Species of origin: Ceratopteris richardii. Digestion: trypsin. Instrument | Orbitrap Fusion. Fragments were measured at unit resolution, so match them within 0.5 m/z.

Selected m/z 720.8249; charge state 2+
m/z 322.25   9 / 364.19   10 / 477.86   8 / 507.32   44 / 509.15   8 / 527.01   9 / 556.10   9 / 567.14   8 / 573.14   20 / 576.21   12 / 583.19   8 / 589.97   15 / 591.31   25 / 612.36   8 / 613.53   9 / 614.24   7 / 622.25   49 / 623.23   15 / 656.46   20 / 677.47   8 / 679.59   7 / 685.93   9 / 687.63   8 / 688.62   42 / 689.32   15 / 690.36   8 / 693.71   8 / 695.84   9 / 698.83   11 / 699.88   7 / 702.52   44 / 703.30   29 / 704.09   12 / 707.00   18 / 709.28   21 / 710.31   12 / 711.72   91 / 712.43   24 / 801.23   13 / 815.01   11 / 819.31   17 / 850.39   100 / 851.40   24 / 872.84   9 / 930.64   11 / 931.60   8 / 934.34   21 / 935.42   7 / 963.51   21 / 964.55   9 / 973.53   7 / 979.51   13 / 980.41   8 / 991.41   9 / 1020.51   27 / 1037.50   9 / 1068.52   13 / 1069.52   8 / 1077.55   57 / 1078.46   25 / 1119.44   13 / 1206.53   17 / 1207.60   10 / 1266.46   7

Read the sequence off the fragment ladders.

The neutral mass calculated from the precursor m/z 720.8249 and charge 2+ is 1439.635 Da.

y ladder (C-terminus first), start = water + proton (19.018):
y2 322.25: +303.23 = maybe F + R, or M(+15.99) + R; order not shown
y4 507.32: +185.07 = maybe A + N, or G + K/Q; order not shown
y5 622.25: +114.93 = D
y7 850.39: +228.14 = maybe D + L/I, or E + V, or M + P, or N + N; order not shown
y8 963.51: +113.12 = L/I
y9 1020.51: +57.00 = G
y10 1077.55: +57.04 = G
y11 1206.53: +128.98 = E
Last y ion to MH+: 234.11 = maybe A + Y, or F + S, or H + P, or M(+15.99) + S; order not shown

b ladder from the N-terminus, baseline proton = 1.007:
b ion 364.19: +363.18 = a gap of unknown composition
b ion 591.31: +227.12 = maybe A + R, or K/Q + V, or L/I + N; order not shown
b ion 819.31: +228.00 = maybe D + L/I, or E + V, or M + P, or N + N; order not shown
b ion 934.34: +115.03 = D
b ion 991.41: +57.07 = G
b ion 1119.44: +128.03 = K/Q
b ion 1266.46: +147.02 = F
The gap from the last b ion to the whole peptide (MH+, less water) is 156.17, which corresponds to R

These singly charged ions give only part of the sequence: [234.11 Da]EGGL[228.00 Da]DG(K/Q)FR. L is written for L/I.

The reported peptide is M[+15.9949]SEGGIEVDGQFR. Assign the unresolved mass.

234.11 = M[+15.9949]S (calculated 234.067)
228.00 = EV (calculated 228.111)
The peptide's calculated mass is 1439.635 Da.

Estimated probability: 99%
Peak annotations:
322.25: y2
507.32: y4
622.25: y5
850.39: y7
963.51: y8
1020.51: y9
1077.55: y10
1206.53: y11
364.19: b3
591.31: b6
819.31: b8
934.34: b9
991.41: b10
1119.44: b11
1266.46: b12
573.14: b6-H2O
973.53: b10-H2O
711.72: prec-H2O++
623.23: y5 M+1
851.40: y7 M+1
935.42: b9 M+1
964.55: y8 M+1
1078.46: y10 M+1
1207.60: y11 M+1